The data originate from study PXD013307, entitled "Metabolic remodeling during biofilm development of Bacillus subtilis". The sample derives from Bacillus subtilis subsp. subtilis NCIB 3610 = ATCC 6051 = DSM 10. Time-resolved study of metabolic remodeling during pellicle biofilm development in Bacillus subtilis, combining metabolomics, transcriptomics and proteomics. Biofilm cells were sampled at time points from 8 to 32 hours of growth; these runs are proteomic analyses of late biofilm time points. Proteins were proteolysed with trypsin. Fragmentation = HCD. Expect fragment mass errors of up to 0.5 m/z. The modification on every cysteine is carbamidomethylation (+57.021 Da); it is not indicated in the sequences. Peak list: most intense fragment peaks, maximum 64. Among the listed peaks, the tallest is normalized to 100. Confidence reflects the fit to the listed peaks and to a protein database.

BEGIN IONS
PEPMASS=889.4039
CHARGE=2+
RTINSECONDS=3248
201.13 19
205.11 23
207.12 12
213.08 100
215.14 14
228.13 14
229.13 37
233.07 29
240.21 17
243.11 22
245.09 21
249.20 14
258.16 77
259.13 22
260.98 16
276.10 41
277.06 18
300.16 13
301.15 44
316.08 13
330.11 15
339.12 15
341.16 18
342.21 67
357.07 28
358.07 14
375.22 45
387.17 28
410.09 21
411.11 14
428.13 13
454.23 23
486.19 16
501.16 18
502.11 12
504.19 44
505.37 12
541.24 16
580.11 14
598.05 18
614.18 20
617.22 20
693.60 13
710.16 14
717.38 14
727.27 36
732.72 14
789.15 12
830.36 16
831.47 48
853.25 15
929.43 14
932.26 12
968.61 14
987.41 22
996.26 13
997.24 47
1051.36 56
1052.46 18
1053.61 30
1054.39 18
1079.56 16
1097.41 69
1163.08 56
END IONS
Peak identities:
y2-H2O	245.09
b2	258.16
b3	387.17
y3	410.09
y5	598.05
b5	614.18
b6	727.27
y10	1051.36
y10 isotope	1052.46
Call: AWELNLPAGDLSTM[Oxidation]ED - 90%
PTMs: oxidation on M14; Formula: C76H116N18O29S; Share of listed intensity explained: 18%; Bond coverage: 6 of 15; Protein match: Acetyl-coenzyme A synthetase (acsA, P39062); Protein's organism: Bacillus subtilis; Measured neutral mass: 1776.793 Da; Stretches of unproven order: A1-W2, L4-N5, P7-L11, S12-T13, M14-D16